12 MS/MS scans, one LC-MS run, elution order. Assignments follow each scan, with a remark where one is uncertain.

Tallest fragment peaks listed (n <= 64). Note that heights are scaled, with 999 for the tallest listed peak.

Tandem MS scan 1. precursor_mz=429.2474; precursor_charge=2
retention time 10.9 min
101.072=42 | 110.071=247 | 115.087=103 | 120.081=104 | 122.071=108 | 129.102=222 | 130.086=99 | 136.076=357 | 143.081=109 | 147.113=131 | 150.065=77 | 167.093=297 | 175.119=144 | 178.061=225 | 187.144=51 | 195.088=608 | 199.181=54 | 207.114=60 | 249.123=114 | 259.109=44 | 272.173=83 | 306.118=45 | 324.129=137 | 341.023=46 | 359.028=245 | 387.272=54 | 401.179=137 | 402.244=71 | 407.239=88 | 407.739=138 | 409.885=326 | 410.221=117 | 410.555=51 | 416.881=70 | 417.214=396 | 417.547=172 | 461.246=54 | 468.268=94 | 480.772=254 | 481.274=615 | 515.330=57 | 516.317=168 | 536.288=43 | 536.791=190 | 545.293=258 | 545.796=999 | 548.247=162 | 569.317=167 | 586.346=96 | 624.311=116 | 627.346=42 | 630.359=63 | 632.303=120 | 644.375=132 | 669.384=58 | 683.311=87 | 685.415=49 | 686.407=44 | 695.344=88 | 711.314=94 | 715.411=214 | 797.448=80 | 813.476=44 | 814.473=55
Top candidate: AAAQEIVR [fairly confident]
Annotation: y1+ 175.119; y3+ 387.272; y4+ 516.317; y5+ 644.375; y6+ 715.411; b2+ 143.081; y5-NH3+ 627.346; a2+ 115.087; imm Q 101.072

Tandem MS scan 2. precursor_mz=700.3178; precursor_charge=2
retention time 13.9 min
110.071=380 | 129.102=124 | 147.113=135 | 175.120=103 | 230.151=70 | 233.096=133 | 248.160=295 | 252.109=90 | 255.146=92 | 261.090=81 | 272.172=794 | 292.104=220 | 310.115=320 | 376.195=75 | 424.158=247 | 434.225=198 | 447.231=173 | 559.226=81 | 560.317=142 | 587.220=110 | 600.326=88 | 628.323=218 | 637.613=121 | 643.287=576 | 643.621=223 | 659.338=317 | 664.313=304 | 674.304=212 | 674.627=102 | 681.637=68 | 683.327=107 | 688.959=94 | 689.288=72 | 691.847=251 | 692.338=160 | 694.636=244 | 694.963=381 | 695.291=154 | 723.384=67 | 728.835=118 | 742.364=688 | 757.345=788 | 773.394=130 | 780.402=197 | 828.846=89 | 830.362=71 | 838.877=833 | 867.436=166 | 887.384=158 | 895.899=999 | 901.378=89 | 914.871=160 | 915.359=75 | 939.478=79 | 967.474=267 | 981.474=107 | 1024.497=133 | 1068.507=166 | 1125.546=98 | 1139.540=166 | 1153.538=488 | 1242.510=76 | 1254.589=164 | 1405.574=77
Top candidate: EMASNSGYIASNR [fairly confident]
Annotation: y1+ 175.120; y3+ 376.195; y4+ 447.231; y5+ 560.317; y6+ 723.384; y7+ 780.402; y8+ 867.436; y8++ 434.225; y9+ 981.474; y10+ 1068.507; y11+ 1139.540; b2+ 261.090; a2+ 233.096
Further peaks fit a co-eluting peptide: GREWVNPQGETK/2 at m/z 700.85, with y1+ 147.113; y2+ 248.160; b5+ 628.323; y6+ 659.338; b6+ 742.364; b8+ 967.474; b9+ 1024.497; b10+ 1153.538; b11+ 1254.589

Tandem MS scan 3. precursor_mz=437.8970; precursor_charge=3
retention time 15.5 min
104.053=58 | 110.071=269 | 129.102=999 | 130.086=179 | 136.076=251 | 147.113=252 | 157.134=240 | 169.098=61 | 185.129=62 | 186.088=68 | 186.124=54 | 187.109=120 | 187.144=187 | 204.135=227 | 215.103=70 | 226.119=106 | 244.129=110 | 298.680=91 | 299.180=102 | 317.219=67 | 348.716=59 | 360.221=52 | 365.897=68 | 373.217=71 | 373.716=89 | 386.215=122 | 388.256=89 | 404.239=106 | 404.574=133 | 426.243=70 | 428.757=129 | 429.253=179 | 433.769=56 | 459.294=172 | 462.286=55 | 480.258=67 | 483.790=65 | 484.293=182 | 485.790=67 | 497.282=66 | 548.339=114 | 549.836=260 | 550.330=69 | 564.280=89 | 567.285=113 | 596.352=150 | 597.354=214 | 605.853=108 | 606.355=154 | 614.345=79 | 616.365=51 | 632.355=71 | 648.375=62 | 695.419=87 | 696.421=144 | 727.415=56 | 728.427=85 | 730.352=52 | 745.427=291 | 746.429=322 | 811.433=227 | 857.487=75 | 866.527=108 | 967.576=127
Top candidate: ALGGAMGGYTTGKK [tentative]
Annotation: y1+ 147.113; y8+ 811.433; y12++ 564.280; b2+ 185.129; y1-H2O+ 129.102; y1-NH3+ 130.086; a2+ 157.134; imm M 104.053; imm Y 136.076
Further peaks fit a co-eluting peptide: VDKTGIVHAAIGK/3 at m/z 436.93, with y2+ 204.135; b2+ 215.103; y3+ 317.219; y4+ 388.256; y5+ 459.294; y6+ 596.352; y7+ 695.419

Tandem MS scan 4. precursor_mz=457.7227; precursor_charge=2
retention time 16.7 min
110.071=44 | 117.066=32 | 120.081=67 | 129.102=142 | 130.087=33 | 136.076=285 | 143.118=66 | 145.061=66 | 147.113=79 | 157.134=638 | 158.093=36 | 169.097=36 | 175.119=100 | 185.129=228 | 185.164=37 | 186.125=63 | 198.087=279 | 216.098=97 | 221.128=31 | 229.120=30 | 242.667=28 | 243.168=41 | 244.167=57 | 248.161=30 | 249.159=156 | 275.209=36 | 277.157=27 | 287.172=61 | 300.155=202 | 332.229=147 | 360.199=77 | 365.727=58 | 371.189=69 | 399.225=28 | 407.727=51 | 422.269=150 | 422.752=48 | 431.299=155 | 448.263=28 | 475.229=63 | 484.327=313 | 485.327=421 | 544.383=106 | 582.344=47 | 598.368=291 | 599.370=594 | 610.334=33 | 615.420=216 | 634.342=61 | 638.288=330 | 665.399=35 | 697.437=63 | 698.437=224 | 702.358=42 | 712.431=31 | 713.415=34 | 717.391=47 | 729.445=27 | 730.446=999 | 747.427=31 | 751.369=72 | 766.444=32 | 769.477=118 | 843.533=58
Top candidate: YLYDANR [fairly confident]
Annotation: y1+ 175.119; y3+ 360.199; y4+ 475.229; y5+ 638.288; y6+ 751.369; b2+ 277.157; y1-NH3+ 158.093; a2+ 249.159; imm Y 136.076
Further peaks fit a co-eluting peptide: GSAVNPVLR/2 at m/z 456.77, with b2+ 145.061; b3+ 216.098; y4+ 484.327; y5+ 598.368; y6+ 697.437

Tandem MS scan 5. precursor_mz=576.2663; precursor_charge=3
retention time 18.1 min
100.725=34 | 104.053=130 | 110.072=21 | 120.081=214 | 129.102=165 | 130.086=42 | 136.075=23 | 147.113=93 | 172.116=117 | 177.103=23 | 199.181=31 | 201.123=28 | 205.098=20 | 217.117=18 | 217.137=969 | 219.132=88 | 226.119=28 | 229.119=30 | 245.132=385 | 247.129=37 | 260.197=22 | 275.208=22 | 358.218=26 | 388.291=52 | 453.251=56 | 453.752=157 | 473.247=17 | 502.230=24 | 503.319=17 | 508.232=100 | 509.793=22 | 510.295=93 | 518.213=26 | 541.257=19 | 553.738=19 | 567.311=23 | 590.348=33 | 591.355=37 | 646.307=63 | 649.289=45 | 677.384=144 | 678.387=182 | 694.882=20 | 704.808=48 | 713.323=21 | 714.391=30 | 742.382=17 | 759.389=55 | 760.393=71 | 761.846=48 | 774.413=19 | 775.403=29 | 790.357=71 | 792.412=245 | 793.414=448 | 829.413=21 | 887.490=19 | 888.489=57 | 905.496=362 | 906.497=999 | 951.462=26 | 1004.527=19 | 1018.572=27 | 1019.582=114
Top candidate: FGPQTDDHDYEFKK [fairly confident]
Annotation: y1+ 147.113; y2+ 275.208; y5+ 714.391; y6+ 829.413; y8++ 541.257; y10++ 649.289; y11++ 713.323; y12++ 761.846; y12+++ 508.232; y13++ 790.357; b2+ 205.098; y1-H2O+ 129.102; y1-NH3+ 130.086; y11-NH3++ 704.808; a2+ 177.103; imm H 110.072; imm F 120.081; imm Y 136.075
Further peaks fit a co-eluting peptide: MIIDSSDKLK/2 at m/z 575.31, with b2+ 245.132; y2+ 260.197; b3+ 358.218; y3+ 388.291; b4+ 473.247; y4+ 503.319; y5+ 590.348; y6+ 677.384; y7+ 792.412; y8+ 905.496

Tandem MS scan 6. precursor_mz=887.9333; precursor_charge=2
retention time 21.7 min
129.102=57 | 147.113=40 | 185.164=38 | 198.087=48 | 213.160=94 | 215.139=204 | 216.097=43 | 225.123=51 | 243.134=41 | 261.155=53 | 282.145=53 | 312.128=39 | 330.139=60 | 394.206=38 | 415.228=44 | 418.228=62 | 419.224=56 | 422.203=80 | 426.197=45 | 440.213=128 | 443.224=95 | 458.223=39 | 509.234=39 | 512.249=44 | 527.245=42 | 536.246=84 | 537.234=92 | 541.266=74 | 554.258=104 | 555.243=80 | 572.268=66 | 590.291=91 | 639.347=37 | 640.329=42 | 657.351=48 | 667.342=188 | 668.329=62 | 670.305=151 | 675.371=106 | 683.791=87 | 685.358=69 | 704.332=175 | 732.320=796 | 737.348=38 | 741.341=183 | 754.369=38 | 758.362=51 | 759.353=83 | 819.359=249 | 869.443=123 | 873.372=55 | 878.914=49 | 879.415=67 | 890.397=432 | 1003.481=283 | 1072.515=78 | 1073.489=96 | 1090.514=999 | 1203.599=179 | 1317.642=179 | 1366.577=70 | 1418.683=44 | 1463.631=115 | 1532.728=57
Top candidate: IVVPPNC[+71.0371]YGGTNDQAR [fairly confident]
Annotation: y6+ 704.332; y12+ 1366.577; y12++ 683.791; y13+ 1463.631; y13++ 732.320; b2+ 213.160; a2+ 185.164; p-NH3++ 879.415; int(GGT-H2O) 198.087; int(GGT) 216.097; int(GGTN) 330.139

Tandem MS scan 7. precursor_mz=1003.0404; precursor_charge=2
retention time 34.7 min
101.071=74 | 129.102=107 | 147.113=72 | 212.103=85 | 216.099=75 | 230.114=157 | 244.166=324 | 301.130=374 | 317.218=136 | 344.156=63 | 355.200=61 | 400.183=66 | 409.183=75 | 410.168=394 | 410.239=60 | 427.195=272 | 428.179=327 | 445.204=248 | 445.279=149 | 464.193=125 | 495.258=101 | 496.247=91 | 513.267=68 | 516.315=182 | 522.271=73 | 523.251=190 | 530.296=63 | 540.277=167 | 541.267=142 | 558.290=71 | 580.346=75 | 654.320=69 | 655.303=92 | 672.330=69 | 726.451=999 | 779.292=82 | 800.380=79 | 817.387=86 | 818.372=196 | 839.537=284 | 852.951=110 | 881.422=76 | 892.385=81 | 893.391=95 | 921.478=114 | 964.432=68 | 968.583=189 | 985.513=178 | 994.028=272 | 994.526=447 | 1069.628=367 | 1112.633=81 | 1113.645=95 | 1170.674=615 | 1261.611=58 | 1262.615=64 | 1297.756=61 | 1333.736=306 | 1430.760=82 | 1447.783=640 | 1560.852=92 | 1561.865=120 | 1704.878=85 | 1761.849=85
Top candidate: QTNTINYTTELPLAQGIK [confident]
Annotation: y1+ 147.113; y3+ 317.218; y4+ 445.279; y5+ 516.315; y7+ 726.451; y8+ 839.537; y9+ 968.583; y10+ 1069.628; y11+ 1170.674; y12+ 1333.736; y13+ 1447.783; y14+ 1560.852; b2+ 230.114; b3+ 344.156; b4+ 445.204; b5+ 558.290; b6+ 672.330; y1-H2O+ 129.102; y13-NH3+ 1430.760; b2-H2O+ 212.103; b4-H2O+ 427.195; b4-NH3+ 428.179; b5-H2O+ 540.277; b5-NH3+ 541.267; b6-H2O+ 654.320; b6-NH3+ 655.303; b7-H2O+ 817.387; b7-NH3+ 818.372; b11-H2O+ 1261.611; a1+ 101.071; a5+ 530.296; p-H2O++ 994.028; p-NH3++ 994.526; int(TN) 216.099; int(PLAQ) 410.239; int(PLAQGI) 580.346; b11-H2O+ isotope 1262.615; y14+ isotope 1561.865

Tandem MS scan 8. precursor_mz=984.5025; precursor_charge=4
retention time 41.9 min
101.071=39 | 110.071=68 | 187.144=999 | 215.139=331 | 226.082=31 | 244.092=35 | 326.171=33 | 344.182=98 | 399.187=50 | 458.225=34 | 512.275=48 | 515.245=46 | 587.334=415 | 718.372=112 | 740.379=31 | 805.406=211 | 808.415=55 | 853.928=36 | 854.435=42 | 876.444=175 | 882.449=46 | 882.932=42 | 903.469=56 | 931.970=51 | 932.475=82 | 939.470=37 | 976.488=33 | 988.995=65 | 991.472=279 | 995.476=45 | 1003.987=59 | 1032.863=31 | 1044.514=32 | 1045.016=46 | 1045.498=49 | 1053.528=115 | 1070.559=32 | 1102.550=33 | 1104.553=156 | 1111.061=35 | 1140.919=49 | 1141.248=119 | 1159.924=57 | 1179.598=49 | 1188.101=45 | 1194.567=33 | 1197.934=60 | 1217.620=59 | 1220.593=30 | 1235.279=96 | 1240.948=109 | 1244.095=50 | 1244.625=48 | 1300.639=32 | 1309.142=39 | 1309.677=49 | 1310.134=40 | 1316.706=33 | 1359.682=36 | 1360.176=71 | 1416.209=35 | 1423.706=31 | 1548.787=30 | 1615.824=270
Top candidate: TIENGPDLAMVNSDKGITNLHVPSDVIIDASMPAMIR [fairly confident]
Annotation: y5+ 587.334; y6+ 718.372; y7+ 805.406; y8+ 876.444; y9+ 991.472; y10+ 1104.553; y12+ 1316.706; y15+ 1615.824; y15++ 808.415; y32+++ 1140.919; y33+++ 1159.924; y34+++ 1197.934; y35+++ 1240.948; b2+ 215.139; b3+ 344.182; b4+ 458.225; b5+ 515.245; b21++ 1111.061; b25++ 1310.134; b26++ 1359.682; b27++ 1416.209; b3-H2O+ 326.171; b21-NH3++ 1102.550; a2+ 187.144; int(EN-H2O) 226.082; int(EN) 244.092; int(VPSD) 399.187; int(PSDVI) 512.275; imm H 110.071; y32+++ isotope 1141.248; b26++ isotope 1360.176

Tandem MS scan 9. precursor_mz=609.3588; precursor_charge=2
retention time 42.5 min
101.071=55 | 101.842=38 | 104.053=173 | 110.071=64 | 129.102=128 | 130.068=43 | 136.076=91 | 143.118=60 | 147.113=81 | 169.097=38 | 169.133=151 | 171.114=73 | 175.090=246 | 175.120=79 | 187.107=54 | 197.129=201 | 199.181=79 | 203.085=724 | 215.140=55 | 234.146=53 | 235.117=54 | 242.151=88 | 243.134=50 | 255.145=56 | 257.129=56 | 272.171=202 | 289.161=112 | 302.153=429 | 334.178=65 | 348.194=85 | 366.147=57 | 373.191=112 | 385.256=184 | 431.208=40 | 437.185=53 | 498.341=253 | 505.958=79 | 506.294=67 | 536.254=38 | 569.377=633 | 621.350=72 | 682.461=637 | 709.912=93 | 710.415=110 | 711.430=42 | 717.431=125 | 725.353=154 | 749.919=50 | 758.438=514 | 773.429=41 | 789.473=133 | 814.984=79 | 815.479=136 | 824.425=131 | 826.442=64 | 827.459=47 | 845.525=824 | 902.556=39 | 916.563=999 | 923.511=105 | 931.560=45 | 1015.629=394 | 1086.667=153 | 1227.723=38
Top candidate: MAVAYLALLPR [confident]
Annotation: y1+ 175.120; y2+ 272.171; y3+ 385.256; y4+ 498.341; y5+ 569.377; y6+ 682.461; y7+ 845.525; y8+ 916.563; y9+ 1015.629; y10+ 1086.667; b2+ 203.085; b3+ 302.153; b4+ 373.191; b5+ 536.254; y2-NH3+ 255.145; a2+ 175.090; int(AV-CO) 143.118; int(AV) 171.114; int(AVA) 242.151; int(VAY) 334.178; int(AYL) 348.194; imm M 104.053; imm Y 136.076
Further peaks fit a co-eluting peptide: NRPIEDVVISTIEIVK/3 at m/z 609.02, with y1+ 147.113; b6+ 725.353; y7+ 789.473; b7+ 824.425; y8+ 902.556

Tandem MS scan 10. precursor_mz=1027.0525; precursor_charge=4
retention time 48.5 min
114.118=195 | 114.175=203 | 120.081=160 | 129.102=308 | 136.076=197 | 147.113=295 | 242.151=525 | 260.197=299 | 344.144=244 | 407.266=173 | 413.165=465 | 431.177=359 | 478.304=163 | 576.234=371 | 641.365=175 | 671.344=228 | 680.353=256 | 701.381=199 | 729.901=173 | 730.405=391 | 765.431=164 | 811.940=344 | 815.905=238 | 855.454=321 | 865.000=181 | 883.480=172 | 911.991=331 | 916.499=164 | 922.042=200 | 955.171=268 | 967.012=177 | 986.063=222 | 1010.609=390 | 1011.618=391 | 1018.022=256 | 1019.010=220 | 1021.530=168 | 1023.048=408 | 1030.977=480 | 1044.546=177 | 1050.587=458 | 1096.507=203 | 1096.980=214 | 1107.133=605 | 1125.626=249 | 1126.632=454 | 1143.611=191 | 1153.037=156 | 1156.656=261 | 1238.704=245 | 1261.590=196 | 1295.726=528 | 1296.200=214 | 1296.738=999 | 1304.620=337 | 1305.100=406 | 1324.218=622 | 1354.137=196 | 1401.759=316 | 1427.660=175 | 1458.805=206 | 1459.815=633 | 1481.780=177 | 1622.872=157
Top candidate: IQLNDKFANVSEVGDYVLEEIAKKPQEVQSSITTALK [fairly confident]
Annotation: y1+ 147.113; y2+ 260.197; y13+ 1401.759; y13++ 701.381; y14++ 765.431; y16++ 865.000; y18++ 986.063; y19++ 1050.587; y20++ 1107.133; y21++ 1156.656; y23++ 1295.726; y24++ 1324.218; y27++ 1481.780; b2+ 242.151; b9+ 1044.546; b10+ 1143.611; b12++ 680.353; b15++ 815.905; y1-H2O+ 129.102; b10-H2O+ 1125.626; b12-H2O++ 671.344; imm F 120.081; imm Y 136.076

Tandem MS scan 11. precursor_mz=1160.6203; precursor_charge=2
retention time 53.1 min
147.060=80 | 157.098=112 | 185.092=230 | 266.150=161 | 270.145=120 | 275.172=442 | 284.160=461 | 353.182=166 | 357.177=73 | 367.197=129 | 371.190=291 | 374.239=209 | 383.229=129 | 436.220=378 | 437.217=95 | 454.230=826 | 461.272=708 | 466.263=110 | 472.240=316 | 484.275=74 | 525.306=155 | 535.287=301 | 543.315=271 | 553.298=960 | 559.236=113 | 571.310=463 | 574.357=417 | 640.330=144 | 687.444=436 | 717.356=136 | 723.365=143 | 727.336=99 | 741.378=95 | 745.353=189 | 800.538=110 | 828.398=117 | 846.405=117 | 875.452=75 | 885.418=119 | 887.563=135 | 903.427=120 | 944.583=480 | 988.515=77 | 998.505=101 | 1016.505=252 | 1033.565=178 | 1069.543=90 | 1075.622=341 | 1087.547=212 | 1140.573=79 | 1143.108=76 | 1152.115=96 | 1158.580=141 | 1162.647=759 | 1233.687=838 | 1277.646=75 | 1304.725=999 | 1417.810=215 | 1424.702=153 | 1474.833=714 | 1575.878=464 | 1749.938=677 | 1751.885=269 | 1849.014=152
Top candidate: SPVSTVC[+71.0371]TGLAASMGSILLSVGAK [fairly confident]
Annotation: y3+ 275.172; y4+ 374.239; y5+ 461.272; y6+ 574.357; y7+ 687.444; y8+ 800.538; y9+ 887.563; y10+ 944.583; y11+ 1075.622; y12+ 1162.647; y13+ 1233.687; y14+ 1304.725; y15+ 1417.810; y16+ 1474.833; y17+ 1575.878; y18+ 1749.938; y18++ 875.452; y19+ 1849.014; b2+ 185.092; b3+ 284.160; b4+ 371.190; b5+ 472.240; b6+ 571.310; b7+ 745.353; b8+ 846.405; b9+ 903.427; b10+ 1016.505; b11+ 1087.547; b12+ 1158.580; b3-H2O+ 266.150; b4-H2O+ 353.182; b5-H2O+ 454.230; b6-H2O+ 553.298; b7-H2O+ 727.336; b8-H2O+ 828.398; b9-H2O+ 885.418; b10-H2O+ 998.505; b11-H2O+ 1069.543; b12-H2O+ 1140.573; a2+ 157.098; a6+ 543.315; a7+ 717.356; a10+ 988.515; p-NH3++ 1152.115; int(PVSTV) 484.275

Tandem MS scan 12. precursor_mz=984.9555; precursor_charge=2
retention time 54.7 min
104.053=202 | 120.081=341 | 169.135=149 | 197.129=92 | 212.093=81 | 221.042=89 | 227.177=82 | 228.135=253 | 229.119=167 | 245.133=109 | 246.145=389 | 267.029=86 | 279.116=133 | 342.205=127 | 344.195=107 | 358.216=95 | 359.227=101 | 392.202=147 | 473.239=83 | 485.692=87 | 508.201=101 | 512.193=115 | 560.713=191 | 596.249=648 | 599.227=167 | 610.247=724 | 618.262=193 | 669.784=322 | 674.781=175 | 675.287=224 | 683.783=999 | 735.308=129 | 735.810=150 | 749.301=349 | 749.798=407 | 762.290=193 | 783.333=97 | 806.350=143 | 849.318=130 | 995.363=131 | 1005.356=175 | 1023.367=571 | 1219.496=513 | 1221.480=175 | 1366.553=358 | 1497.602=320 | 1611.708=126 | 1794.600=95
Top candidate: MGDTGHYSC[+71.0371]PVFMLLNL [fairly confident]
Annotation: y2+ 246.145; y3+ 359.227; b6+ 599.227; b7+ 762.290; b8+ 849.318; b9+ 1023.367; b9++ 512.193; b10++ 560.713; b11+ 1219.496; b11++ 610.247; b12+ 1366.553; b12++ 683.783; b13+ 1497.602; b13++ 749.301; y2-H2O+ 228.135; y2-NH3+ 229.119; y3-NH3+ 342.205; b9-H2O+ 1005.356; b12-H2O++ 674.781; int(PV-CO) 169.135; int(PV) 197.129; int(LL) 227.177; int(ML) 245.133; int(FM) 279.116; int(PVF) 344.195; int(MLL) 358.216; int(FML) 392.202; imm M 104.053; imm F 120.081; b12-H2O++ isotope 675.287; b13++ isotope 749.798

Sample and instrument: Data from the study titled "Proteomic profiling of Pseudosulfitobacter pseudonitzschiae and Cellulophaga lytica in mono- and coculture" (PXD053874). The study's record names Cellulophaga lytica and Pseudosulfitobacter pseudonitzschiae. Conditions of this sample: material: cells from agar colonies; medium: RMAR agar (1.2% agar). Digest: trypsin. Peptides were fragmented with HCD and the spectra were recorded on Orbitrap Exploris 480.